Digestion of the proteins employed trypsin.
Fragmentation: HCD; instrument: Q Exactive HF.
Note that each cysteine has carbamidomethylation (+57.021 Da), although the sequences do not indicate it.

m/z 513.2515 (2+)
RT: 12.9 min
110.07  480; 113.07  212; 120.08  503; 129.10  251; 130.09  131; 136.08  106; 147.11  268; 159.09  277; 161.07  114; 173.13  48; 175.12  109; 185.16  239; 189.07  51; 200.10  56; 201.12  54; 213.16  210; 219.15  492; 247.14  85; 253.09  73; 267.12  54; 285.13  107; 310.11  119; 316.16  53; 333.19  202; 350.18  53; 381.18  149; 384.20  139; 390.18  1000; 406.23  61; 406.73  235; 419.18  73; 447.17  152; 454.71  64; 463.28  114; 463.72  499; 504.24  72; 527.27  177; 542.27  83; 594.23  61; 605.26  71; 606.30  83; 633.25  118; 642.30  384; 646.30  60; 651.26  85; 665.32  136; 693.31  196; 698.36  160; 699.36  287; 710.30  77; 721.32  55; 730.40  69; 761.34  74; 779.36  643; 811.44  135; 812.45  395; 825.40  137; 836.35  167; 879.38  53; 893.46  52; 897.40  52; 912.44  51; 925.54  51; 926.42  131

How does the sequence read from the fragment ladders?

For the precursor at m/z 513.2515 in charge state 2+, the neutral mass is 1024.488 Da.

The y ladder begins at 19.018 (water plus a proton) and is read from the C-terminus:
y1 147.11: +128.09 = K
y2 333.19: +186.08 = W
y4 527.27: +194.08 = a gap, perhaps G + H
y5 642.30: +115.03 = D
y6 779.36: +137.06 = H
y7 926.42: +147.06 = F
Last y ion to whole peptide (MH+): 99.08 = V

b-ion series, N-terminus onward, starting at 1.007 (a proton):
b2 247.14: +246.13 = a gap, perhaps F + V
b3 384.20: +137.06 = H
b 693.31: +309.11 = an open gap
b 879.38: +186.07 = W
Subtracting water and the last b ion from MH+: 128.11 = K

Combined: VFHD[gap 194.08]WK. These steps give only the mass of each gap.

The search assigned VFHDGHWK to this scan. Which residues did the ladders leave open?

GH weighs 194.080, for the gap of 194.08.
The whole peptide comes to 1024.488 Da, against 1024.488 measured.

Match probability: 99%
Assigned peaks: 110.07 H immonium, 120.08 F immonium, 129.10 y1-H2O, 130.09 y1-NH3, 147.11 y1, 159.09 W immonium, 219.15 a2, 247.14 b2, 253.09 internal-HD, 285.13 internal-FH, 310.11 internal-HDG, 316.16 y2-NH3, 333.19 y2, 381.18 y6-H2O²⁺, 384.20 b3, 390.18 y6²⁺, 447.17 internal-HDGH, 454.71 y7-H2O²⁺, 463.72 y7²⁺, 504.24 precursor-H2O²⁺, 527.27 y4, 642.30 y5, 665.32 a6, 693.31 b6, 761.34 y6-H2O, 779.36 y6, 879.38 b7, 926.42 y7